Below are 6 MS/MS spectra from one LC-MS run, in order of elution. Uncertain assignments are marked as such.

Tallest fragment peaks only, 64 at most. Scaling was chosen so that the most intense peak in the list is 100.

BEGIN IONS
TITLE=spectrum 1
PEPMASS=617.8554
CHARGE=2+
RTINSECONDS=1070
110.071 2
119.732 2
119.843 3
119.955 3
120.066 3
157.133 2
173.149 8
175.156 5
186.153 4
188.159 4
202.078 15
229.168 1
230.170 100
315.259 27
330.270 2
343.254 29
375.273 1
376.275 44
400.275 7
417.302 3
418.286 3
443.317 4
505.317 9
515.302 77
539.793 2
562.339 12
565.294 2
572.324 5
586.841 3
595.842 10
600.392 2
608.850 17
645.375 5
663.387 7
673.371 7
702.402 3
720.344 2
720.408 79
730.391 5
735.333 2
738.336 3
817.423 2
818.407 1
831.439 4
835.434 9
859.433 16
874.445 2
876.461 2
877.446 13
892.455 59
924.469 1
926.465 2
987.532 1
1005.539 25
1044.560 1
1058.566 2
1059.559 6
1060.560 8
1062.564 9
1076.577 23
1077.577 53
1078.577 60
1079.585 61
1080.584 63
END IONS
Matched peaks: y1 +K(tmt) (376.275), y2 +E (505.317), y3 +G (562.339), y4 +T (663.387), y5 +G (720.408), y6 +N(deam) (835.434), y7 +G (892.455), b1 +(tmt)-I (343.254), b2 +G (400.275), b3 +N(deam) (515.302), b4 +G (572.324), b5 +T (673.371), b6 +G (730.391), b7 +E (859.433), y4-H2O (645.375), y5-H2O (702.402), y6-H2O (817.423), y6-NH3 (818.407), y7-H2O (874.445), a1 (315.259), a7 (831.439), precursor-H2O²⁺ (608.850), whole tag (230.170)
Peptide: (tmt)-IGN(deam)GTGEK(tmt)
Certainty: 99%
Elemental formula: C47[13C]8H93N11[15N]2O18; Theoretical neutral mass: 1233.6971 Da; Error: -0.7 ppm; Bonds covered: 7 of 7; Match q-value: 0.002; Observed mass: 1233.696 Da

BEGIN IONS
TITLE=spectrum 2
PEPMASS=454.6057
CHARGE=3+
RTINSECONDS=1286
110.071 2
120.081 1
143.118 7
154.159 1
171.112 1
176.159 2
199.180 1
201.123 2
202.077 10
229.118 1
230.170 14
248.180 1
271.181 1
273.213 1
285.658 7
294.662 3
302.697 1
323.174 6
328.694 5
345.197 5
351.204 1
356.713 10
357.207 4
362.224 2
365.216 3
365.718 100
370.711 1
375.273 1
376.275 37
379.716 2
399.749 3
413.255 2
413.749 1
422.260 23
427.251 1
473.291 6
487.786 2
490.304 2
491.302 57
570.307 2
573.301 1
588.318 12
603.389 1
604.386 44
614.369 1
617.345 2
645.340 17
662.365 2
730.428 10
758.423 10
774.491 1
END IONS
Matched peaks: y1 +K(tmt) (376.275), y2 +D (491.302), y3 +L (604.386), y3²⁺ (302.697), y5 +GI (774.491), b2 +DK(tmt) (473.291), b3 +D (588.318), b3²⁺ (294.662), b4 +G (645.340), b4²⁺ (323.174), b5 +I (758.423), b5²⁺ (379.716), b3-H2O (570.307), b3-H2O²⁺ (285.658), b5-H2O²⁺ (370.711), b6-H2O²⁺ (427.251), a4 (617.345), a5 (730.428), int. GI-CO (143.118), int. GI (171.112), int. LD-CO (201.123), int. LD (229.118), whole tag (230.170)
Peptide: DK(tmt)DGILDK(tmt)
Certainty: 99%
Elemental formula: C54[13C]8H106N12[15N]2O19; Theoretical neutral mass: 1360.7968 Da; Error: -1.1 ppm; Bonds covered: 6 of 7; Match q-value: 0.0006; Observed mass: 1360.795 Da

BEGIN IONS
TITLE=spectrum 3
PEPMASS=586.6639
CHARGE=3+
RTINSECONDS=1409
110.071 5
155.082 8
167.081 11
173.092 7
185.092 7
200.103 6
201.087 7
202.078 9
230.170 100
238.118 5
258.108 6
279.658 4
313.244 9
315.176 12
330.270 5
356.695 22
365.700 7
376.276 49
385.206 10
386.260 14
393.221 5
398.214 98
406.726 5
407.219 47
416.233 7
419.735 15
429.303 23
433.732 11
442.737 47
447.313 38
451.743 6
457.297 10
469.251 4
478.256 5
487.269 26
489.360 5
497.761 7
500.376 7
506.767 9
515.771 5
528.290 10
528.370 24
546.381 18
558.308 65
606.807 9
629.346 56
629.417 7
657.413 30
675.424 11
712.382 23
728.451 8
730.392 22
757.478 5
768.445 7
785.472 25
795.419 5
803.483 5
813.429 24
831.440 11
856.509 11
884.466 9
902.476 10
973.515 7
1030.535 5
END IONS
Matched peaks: y1 +K(tmt) (376.276), y2 +A (447.313), y3 +V (546.381), y4 +E(-h2o) (657.413), y5 +A (728.451), y6 +G (785.472), y7 +A (856.509), b2 +(tmt)-DA (416.233), b3 +A (487.269), b4 +A (558.308), b5 +A (629.346), b6 +T (730.392), b7 +T (831.440), b8 +A (902.476), b9 +A (973.515), b10 +G (1030.535), y2-H2O (429.303), y3-H2O (528.370), y6-NH3 (768.445), b6-H2O (712.382), b7-H2O (813.429), b8-H2O (884.466), int. AT-H2O (155.082), int. AT (173.092), int. AAG (200.103), whole tag (230.170)
Peptide: (tmt)-DAAAATTAAGAE(-h2o)VAK(tmt)
Certainty: 80%
Close rivals: something unlisted, 20%
Observed mass: 1756.970 Da

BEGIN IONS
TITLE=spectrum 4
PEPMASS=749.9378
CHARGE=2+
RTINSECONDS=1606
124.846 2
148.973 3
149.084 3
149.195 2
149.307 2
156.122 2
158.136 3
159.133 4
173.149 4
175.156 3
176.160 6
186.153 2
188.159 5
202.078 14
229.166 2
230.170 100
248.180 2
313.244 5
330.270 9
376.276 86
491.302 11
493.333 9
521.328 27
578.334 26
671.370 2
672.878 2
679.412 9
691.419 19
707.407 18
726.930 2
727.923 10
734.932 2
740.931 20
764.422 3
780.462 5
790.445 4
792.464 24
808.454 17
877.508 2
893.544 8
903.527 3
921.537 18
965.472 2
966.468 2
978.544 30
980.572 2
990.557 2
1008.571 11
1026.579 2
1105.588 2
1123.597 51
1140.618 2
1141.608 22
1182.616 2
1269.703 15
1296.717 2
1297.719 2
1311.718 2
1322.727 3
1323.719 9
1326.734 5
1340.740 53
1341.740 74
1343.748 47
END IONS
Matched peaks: y1 +K(tmt) (376.276), y2 +D (491.302), y3 +S (578.334), y4 +L (691.419), y5 +T (792.464), y6 +W (978.544), y7 +Y (1141.608), b2 +(tmt)-KY (521.328), b3 +W (707.407), b4 +T (808.454), b5 +L (921.537), b6 +S (1008.571), b7 +D (1123.597), b4-H2O (790.445), b5-H2O (903.527), b6-H2O (990.557), b7-H2O (1105.588), a1 (330.270), a2 (493.333), a3 (679.412), a4 (780.462), a5 (893.544), a6 (980.572), precursor-H2O²⁺ (740.931), whole tag (230.170)
Peptide: (tmt)-KYWTLSDK(tmt)
Certainty: 55%
Close rivals: K(tmt)YWTLSDK(tmt), 45%
Observed mass: 1497.861 Da

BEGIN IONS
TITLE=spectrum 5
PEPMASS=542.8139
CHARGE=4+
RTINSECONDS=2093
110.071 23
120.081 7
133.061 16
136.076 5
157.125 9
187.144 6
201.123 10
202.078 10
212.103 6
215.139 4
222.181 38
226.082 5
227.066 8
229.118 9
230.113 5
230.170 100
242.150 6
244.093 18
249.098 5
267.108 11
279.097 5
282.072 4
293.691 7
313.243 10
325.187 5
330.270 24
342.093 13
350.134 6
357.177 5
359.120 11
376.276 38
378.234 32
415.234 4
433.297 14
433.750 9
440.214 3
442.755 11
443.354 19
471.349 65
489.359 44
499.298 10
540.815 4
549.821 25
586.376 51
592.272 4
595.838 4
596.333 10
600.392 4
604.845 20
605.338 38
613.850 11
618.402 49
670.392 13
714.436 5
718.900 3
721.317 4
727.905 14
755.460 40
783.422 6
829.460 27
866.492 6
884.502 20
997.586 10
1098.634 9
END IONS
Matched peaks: y1 +K(tmt) (376.276), y2 +L (489.359), y3 +E (618.402), y4 +H (755.460), y4²⁺ (378.234), y5 +E (884.502), y5²⁺ (442.755), y6 +L (997.586), y6²⁺ (499.298), y7 +T (1098.634), y7²⁺ (549.821), y8²⁺ +Q (613.850), y9²⁺ +L (670.392), y10²⁺ +D (727.905), b2 +K(tmt)L (471.349), b3 +D (586.376), b3²⁺ (293.691), b4 +Q (714.436), b5 +D (829.460), b5²⁺ (415.234), y3-H2O (600.392), y5-H2O (866.492), y5-H2O²⁺ (433.750), y7-H2O²⁺ (540.815), y8-H2O²⁺ (604.845), y8-NH3²⁺ (605.338), y10-H2O²⁺ (718.900), y11-NH3²⁺ (783.422), a1 (330.270), a2 (443.354), int. TL-CO (187.144), int. LD-CO (201.123), int. QT-H2O (212.103), int. TL (215.139), int. LD (229.118), int. QT (230.113), int. LQ (242.150), int. DQ (244.093), int. EH-H2O (249.098), int. EH (267.108), int. LDQ (357.177), int. DQD (359.120), immonium H (110.071), whole tag (230.170)
Peptide: K(tmt)LDQDLQTLEHELK(tmt)
Certainty: 98%
Elemental formula: C90[13C]8H164N22[15N]2O30; Theoretical neutral mass: 2167.2254 Da; Error: +0.5 ppm; Bonds covered: 12 of 13; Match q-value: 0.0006; Observed mass: 2167.226 Da

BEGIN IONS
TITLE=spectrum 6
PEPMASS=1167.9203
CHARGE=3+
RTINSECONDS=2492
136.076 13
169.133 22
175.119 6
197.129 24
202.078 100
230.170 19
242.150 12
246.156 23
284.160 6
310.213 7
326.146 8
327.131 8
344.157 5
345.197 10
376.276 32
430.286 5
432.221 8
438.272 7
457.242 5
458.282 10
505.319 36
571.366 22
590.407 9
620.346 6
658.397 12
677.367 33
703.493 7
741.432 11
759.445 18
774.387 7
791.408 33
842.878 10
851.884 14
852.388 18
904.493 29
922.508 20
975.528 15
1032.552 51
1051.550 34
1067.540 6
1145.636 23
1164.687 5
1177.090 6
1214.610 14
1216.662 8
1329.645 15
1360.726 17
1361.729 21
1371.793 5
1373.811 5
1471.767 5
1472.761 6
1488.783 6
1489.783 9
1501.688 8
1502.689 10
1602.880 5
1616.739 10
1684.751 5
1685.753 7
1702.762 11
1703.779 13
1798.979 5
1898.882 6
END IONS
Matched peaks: y1 +K(tmt) (376.276), y2 +E (505.319), y3 +D (620.346), y4 +G (677.367), y5 +N (791.408), y6 +L (904.493), y7 +A (975.528), y8 +G (1032.552), y9 +L (1145.636), y10 +A (1216.662), y12 +GS (1360.726), y13 +Q (1488.783), b1 +(tmt)-D (345.197), b2 +L (458.282), b3 +L (571.366), b4 +S (658.397), b5 +T (759.445), b6 +Y (922.508), b7 +E (1051.550), b8 +Y (1214.610), b9 +D (1329.645), b11 +GD (1501.688), b13 +NS (1702.762), b15 +PV (1898.882), y5-NH3 (774.387), y13-NH3 (1471.767), b5-H2O (741.432), b13-H2O (1684.751), a2 (430.286), int. PV-CO (169.133), int. PV (197.129), int. IQ (242.150), int. SPV (284.160), int. PVI (310.213), int. QGSA (344.157), int. PVIQ (438.272), immonium Y (136.076), whole tag (230.170), y12+i (1361.729), y13-NH3+i (1472.761), y13+i (1489.783), b11+i (1502.689), b13-H2O+i (1685.753), b13+i (1703.779)
Peptide: (tmt)-DLLSTYEYDGDNSPVIQGSALGALNGDEK(tmt) as its M+2 isotope
Certainty: 98%
Elemental formula: C146[13C]8H241N35[15N]2O55; Theoretical neutral mass: 3498.7408 Da; Bonds covered: 24 of 28; Observed mass: 3500.739 Da (M+2 peak)

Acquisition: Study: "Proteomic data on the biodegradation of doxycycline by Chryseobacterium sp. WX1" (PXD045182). The sample comes from Chryseobacterium sp. P567. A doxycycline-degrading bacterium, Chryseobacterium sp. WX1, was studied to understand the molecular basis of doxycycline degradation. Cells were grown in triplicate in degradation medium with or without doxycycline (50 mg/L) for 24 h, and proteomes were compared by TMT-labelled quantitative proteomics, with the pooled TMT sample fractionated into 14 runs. Experimental condition: strain: WX1; material: cells; time: 24 h; medium: doxycycline degradation medium. The peptides result from digestion with trypsin. The instrument was Orbitrap Exploris 480, and the fragmentation method was HCD.